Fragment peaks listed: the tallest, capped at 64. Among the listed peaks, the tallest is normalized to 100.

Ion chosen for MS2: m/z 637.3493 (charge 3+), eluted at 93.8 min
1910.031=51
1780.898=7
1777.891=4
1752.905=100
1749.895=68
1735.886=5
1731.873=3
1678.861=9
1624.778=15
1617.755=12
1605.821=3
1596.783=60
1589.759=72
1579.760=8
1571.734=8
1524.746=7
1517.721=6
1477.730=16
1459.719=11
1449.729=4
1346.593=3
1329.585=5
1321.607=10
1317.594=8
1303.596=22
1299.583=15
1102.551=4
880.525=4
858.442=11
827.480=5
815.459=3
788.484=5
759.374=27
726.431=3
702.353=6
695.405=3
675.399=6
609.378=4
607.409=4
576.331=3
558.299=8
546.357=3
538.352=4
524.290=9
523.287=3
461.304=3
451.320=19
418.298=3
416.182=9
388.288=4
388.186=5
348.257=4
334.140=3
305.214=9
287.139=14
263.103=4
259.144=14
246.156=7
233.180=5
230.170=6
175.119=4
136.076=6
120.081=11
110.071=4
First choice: unassigned
Precursor neutral mass: 1909.026 Da

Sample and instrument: The sample was sourced from Rattus norvegicus. Digestion protease: trypsin. The data come from Q Exactive HF.